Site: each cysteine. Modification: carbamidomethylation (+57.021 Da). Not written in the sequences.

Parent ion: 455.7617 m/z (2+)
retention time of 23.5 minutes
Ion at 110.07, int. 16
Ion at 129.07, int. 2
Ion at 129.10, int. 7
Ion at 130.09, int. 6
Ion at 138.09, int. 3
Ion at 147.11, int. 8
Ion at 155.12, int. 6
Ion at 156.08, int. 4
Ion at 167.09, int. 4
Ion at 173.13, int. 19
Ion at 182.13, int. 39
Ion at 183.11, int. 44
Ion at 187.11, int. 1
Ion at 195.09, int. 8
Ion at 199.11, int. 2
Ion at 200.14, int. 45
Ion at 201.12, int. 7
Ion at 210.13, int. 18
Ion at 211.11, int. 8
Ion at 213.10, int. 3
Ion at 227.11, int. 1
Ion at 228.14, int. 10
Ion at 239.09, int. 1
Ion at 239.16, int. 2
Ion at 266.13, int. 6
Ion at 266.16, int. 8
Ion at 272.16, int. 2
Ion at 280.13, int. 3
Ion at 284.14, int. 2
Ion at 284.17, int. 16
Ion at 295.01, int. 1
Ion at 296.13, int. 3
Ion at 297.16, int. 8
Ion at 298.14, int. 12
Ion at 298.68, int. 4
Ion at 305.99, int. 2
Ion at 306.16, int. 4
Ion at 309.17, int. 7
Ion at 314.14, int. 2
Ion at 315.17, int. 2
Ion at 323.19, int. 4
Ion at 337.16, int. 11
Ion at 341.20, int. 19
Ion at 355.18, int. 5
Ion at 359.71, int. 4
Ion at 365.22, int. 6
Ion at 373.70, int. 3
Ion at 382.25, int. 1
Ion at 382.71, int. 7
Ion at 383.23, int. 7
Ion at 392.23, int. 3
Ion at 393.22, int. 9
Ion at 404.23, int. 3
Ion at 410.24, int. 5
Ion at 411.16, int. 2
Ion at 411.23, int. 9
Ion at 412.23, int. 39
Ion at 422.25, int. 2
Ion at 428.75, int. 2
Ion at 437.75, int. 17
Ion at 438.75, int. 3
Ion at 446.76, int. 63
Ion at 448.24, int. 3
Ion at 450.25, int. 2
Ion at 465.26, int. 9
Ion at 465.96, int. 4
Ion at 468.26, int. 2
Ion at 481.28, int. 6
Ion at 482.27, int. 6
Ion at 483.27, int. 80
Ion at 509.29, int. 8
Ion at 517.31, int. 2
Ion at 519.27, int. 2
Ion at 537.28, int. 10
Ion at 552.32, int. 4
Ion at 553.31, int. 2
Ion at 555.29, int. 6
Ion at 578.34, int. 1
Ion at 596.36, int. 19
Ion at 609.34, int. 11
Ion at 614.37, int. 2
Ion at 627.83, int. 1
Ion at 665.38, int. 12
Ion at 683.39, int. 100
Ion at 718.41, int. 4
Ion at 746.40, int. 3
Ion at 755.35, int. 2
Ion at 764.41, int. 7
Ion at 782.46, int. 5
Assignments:
y1 +K	147.11
y2 +H	284.17
y3 +G	341.20
y4 +A	412.23
y5 +A	483.27
y6 +L	596.36
y6²⁺	298.68
y7 +S	683.39
y8 +V	782.46
b2 +QV	228.14
b3 +S	315.17
b8	764.41
b8²⁺	382.71
y1-H2O	129.10
y1-NH3	130.09
y2-H2O	266.16
y3-H2O	323.19
y7-H2O	665.38
b2-H2O	210.13
b2-NH3	211.11
b3-H2O	297.16
b3-NH3	298.14
b4-H2O	410.24
b4-NH3	411.23
b5-H2O	481.28
b5-NH3	482.27
b6-H2O	552.32
b7-H2O	609.34
b8-H2O	746.40
b8-H2O²⁺	373.70
a2	200.14
parent-H2O²⁺	446.76
int AG	129.07
int GH-CO	167.09
int SL-CO	173.13
int SL-H2O	183.11
int VS	187.11
int GH	195.09
int SL	201.12
int AGH	266.13
int SLA	272.16
int AAGH	337.16
imm H	110.07
Likeliest peptide: QVSLAAGHK
Assignment confidence: secure, 99%
Formula: C39H67N13O12
Theoretical neutral mass: 909.5032 Da
Precursor error: +6.2 ppm
Matched intensity: 76%
Cleavages seen: 8 of 8
Protein: von Willebrand factor A domain-containing protein 5A (VWA5A, O00534)
Organism: Homo sapiens
Measured neutral mass: 909.509 Da
Order not shown by the fragments: none

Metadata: The sample comes from Homo sapiens. Fragmentation method: HCD.